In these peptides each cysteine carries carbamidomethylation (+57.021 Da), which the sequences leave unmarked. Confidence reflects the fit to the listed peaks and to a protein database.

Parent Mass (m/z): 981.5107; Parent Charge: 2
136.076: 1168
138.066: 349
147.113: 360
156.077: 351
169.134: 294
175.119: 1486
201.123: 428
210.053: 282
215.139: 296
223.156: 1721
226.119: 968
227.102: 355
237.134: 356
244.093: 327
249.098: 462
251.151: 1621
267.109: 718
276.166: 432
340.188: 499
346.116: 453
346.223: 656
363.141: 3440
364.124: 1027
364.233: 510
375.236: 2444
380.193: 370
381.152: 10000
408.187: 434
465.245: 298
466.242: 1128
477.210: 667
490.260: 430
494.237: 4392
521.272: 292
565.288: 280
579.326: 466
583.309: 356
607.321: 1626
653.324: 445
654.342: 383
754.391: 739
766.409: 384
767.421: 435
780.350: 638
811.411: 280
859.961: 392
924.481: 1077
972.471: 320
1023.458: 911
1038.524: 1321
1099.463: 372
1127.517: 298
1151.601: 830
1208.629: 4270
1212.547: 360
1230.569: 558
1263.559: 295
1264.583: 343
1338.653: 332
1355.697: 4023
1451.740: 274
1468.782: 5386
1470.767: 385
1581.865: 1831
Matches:
  NEHILFGLNGTIYDVTR [99%]
Formula: C88H136N24O27
Monoisotopic mass: 1961.0007 Da
Precursor error: +3.1 ppm
Bond coverage: 12 of 16
Neutral mass: 1961.007 Da
Order not fixed by the main ion series: N1-E2, L8-T11
Assignments: Imm-Y at 136.076 | y1 at 175.119 | internal-VT at 201.123 | internal-TI at 215.139 | internal-HI-CO at 223.156 | b2 at 244.093 | internal-EH-H2O at 249.098 | internal-HI at 251.151 | internal-EH at 267.109 | y2 at 276.166 | b3-H2O at 363.141 | b3-NH3 at 364.124 | internal-HIL at 364.233 | y3 at 375.236 | internal-EHI at 380.193 | b3 at 381.152 | a4 at 466.242 | b4-NH3 at 477.210 | y4 at 490.260 | b4 at 494.237 | a5 at 579.326 | b5 at 607.321 | y5 at 653.324 | b6 at 754.391 | y6 at 766.409 | b7 at 811.411 | y15(2+) at 859.961 | y10 at 1151.601 | y11 at 1208.629 | y12 at 1355.697 | y13-NH3 at 1451.740 | y13 at 1468.782 | y14 at 1581.865

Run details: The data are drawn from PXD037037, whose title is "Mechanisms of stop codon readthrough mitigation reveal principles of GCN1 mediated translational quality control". Species listed for the study: Caenorhabditis elegans and Homo sapiens. Protease: trypsin. Instrument and fragmentation method: Q Exactive HF, HCD.